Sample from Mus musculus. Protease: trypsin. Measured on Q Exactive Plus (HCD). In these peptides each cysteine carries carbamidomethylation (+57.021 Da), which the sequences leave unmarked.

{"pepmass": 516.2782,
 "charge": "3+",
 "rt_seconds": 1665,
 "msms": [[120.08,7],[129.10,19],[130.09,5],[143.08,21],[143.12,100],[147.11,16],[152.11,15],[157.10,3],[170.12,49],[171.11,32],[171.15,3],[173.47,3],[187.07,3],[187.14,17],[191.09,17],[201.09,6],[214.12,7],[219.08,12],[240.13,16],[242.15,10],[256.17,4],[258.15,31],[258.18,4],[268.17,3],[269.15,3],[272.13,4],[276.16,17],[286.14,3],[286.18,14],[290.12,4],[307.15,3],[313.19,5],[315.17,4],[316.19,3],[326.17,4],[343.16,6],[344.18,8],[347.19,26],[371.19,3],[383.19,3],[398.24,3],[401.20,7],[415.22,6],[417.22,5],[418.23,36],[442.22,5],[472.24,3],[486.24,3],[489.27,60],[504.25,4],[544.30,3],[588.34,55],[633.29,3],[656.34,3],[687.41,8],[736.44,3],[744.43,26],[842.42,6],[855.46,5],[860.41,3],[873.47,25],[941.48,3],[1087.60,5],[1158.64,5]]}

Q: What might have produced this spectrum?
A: GLSMAK(+86.04)EGVVAAAEK (high, 90%)

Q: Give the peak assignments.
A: y1-H2O+ 129.10, y1-NH3+ 130.09, int(AA) 143.08, a2+ 143.12, y1+ 147.11, int(GV) 157.10, b2+ 171.11, int(EG) 187.07, int(SM-CO) 191.09, int(AE) 201.09, int(AAA) 214.12, int(SM) 219.08, b3-H2O+ 240.13, int(VAA) 242.15, int(GVV) 256.17, b3+ 258.15, int(AK(+86.04)-CO) 258.18, int(AAE) 272.13, y2+ 276.16, int(EGV) 286.14, int(AK(+86.04)) 286.18, int(SMA) 290.12, int(VAAA) 313.19, int(K(+86.04)E-CO) 316.19, int(K(+86.04)E-H2O) 326.17, int(AAAE) 343.16, int(K(+86.04)E) 344.18, y3+ 347.19, y4-NH3+ 401.20, int(AK(+86.04)E) 415.22, int(MAK(+86.04)) 417.22, y4+ 418.23, y5-NH3+ 472.24, y5+ 489.27, int(SMAK(+86.04)) 504.25, y10++ 544.30, y6+ 588.34, b6-H2O+ 656.34, y7+ 687.41, y8+ 744.43, b8-H2O+ 842.42, y9-H2O+ 855.46, b8+ 860.41, y9+ 873.47, b9-H2O+ 941.48, y10+ 1087.60, y11+ 1158.64